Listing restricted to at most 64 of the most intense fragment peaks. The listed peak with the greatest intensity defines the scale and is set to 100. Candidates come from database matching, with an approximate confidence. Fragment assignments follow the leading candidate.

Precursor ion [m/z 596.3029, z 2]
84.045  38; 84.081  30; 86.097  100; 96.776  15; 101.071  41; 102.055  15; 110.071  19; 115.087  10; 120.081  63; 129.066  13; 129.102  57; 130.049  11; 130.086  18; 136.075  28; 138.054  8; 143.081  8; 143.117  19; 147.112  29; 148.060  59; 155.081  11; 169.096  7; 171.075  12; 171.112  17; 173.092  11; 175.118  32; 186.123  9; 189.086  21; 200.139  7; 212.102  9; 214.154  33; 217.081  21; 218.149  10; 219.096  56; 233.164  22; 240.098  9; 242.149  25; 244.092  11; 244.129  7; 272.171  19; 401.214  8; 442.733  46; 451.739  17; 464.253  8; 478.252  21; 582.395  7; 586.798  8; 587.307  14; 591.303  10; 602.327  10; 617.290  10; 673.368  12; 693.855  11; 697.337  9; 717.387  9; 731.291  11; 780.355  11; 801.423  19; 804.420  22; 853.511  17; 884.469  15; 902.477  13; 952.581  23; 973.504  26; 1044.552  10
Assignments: 148.06 y1, 219.10 y2, 186.12 b2, 602.33 b6, 673.37 b7, 801.42 b8, 401.21 b8^2+, 902.48 b9, 451.74 b9^2+, 973.50 b10, 1044.55 b11, 130.05 y1-18, 169.10 b2-17, 884.47 b9-18, 442.73 b9-18^2+, 478.25 b10-18^2+, 244.13 internal TAA, 84.05 imm E-18, 84.08 imm K-17, 101.07 imm Q, 102.06 imm E, 120.08 imm F
Candidates, best first:
1. KGTPFAAQTAAE | very high
Calculated monoisotopic mass: 1190.5932 Da; Explained intensity: 41%; Bond coverage: 7 of 11; Peptide ends: one end was not made by the enzyme; Residues whose order the peaks leave open: K1-G2, T3-A6

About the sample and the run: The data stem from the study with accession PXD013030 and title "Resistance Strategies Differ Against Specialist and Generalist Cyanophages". Digestion protease: trypsin. Recorded with HCD fragmentation (instrument: Q Exactive).